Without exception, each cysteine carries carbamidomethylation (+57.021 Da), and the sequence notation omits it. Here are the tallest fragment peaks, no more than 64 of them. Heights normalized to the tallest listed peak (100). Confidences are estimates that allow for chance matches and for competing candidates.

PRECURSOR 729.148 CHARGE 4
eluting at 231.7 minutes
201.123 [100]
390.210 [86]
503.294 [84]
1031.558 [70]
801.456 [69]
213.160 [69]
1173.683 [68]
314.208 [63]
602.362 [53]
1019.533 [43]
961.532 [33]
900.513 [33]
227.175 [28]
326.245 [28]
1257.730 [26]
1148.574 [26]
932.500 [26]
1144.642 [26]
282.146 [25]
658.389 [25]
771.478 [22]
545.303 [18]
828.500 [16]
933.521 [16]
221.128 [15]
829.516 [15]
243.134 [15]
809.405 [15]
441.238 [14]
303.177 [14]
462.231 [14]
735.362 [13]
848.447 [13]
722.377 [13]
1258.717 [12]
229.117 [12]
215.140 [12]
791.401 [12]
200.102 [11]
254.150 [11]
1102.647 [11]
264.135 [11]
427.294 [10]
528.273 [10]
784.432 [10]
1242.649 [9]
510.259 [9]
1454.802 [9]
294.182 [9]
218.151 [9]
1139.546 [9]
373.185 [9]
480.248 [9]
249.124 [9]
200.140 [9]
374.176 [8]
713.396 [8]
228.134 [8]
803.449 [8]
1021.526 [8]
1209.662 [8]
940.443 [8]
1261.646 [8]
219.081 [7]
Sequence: LVLLGPHVLCAPPSPTLESMAQVLSQR, 99%
Observed mass: 2912.563 Da; Order not shown by the fragments: L1-V2, L4-C10, P12-T16, A21-Q22, Q26-R27
Annotated peaks: 201.123 (internal LS) | 390.210 (y3) | 503.294 (y4) | 801.456 (y7) | 213.160 (b2) | 1173.683 (b11) | 602.362 (y5) | 1019.533 (y9) | 227.175 (internal LL) | 326.245 (b3) | 1148.574 (y10) | 932.500 (y8) | 282.146 (internal PPS) | 243.134 (internal LE) | 441.238 (internal PTLE) | 303.177 (y2) | 215.140 (internal TL) | 200.102 (internal AQ) | 1102.647 (b10) | 264.135 (internal PPS-H2O) | 784.432 (y7-NH3) | 373.185 (y3-NH3) | 480.248 (internal PPSPT) | 200.140 (internal QV-CO) | 713.396 (y6-NH3) | 228.134 (internal QV) | 1261.646 (y11) | 219.081 (internal SM)

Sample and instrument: The sample analysed here came from Homo sapiens. Sample conditions: material: cell line; strain: OVCAR5. The digestion used trypsin. MS2 fragmentation method: HCD.